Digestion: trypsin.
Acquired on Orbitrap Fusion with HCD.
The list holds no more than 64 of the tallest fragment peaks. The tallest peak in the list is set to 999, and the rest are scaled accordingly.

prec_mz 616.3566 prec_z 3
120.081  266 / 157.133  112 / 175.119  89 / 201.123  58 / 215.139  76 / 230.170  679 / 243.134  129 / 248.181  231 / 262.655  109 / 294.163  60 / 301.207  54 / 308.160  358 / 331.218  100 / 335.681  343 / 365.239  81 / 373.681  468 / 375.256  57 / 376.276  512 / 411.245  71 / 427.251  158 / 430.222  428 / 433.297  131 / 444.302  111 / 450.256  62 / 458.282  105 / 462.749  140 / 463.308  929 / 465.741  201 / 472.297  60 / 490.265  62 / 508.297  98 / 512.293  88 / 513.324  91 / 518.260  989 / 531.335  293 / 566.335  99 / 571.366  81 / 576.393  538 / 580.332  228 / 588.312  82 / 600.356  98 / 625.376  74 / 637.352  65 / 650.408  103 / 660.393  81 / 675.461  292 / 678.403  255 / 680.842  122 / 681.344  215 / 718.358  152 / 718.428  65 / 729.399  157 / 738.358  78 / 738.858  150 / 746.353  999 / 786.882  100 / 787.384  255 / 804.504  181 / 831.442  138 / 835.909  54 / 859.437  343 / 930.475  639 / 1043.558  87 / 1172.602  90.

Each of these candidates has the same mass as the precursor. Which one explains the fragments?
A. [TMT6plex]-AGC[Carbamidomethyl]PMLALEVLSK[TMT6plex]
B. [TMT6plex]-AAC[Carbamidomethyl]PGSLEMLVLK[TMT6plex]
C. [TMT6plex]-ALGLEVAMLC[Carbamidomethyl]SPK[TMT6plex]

Candidate A, [TMT6plex]-AGC[Carbamidomethyl]PMLALEVLSK[TMT6plex].

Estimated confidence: 0.99
Assigned peaks: 746.353 is b5 | 518.260 is b3 | 463.308 is y2 | 230.170 is cleaved tag | 930.475 is b7 | 576.393 is y3 | 376.276 is y1 | 859.437 is b6 | 675.461 is y4 | 804.504 is y5 | 718.358 is a5 | 831.442 is a6 | 243.134 is internal LE | 1172.602 is b9 | 1043.558 is b8 | 215.139 is internal LE-CO | 490.265 is a3 | 201.123 is internal LS | 301.207 is b1